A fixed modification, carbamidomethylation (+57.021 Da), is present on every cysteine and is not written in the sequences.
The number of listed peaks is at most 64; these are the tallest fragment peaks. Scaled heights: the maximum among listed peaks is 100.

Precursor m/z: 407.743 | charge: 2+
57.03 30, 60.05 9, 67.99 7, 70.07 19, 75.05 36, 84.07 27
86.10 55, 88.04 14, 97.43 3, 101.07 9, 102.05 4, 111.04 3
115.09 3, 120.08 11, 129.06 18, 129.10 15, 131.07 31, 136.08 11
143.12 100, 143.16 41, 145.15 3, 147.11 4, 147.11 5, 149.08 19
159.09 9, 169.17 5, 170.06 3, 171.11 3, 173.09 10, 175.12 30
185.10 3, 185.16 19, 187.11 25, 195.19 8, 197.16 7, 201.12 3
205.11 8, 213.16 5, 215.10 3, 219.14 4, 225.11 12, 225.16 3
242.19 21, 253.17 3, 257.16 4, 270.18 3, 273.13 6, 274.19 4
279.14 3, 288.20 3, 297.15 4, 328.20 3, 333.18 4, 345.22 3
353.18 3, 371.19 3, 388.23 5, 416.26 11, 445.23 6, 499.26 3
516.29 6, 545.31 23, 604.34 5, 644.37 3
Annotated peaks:
175.12: y1
288.20: y2
416.26: y3
545.31: y4
213.16: b2
270.18: b3
185.16: a2
242.19: a3
353.18: internal EQL-H2O
371.19: internal EQL
86.10: imm L/I
102.05: imm E
Rank 1: VLGEQLR
Reliability: 0.95
Other contenders: none in contention
Formula: C35H63N11O11
Explained intensity: 23%
Backbone bonds with an ion: 5 of 6
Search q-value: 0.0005
Source protein: TIR domain-containing protein (LOC112276020, A0A2K1IHN4)
Location: 418-424
Observed mass: 813.471 Da

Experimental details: Recorded for this sample: organism: Physcomitrella patens. Proteolysis: trypsin. Instrument used: Q Exactive.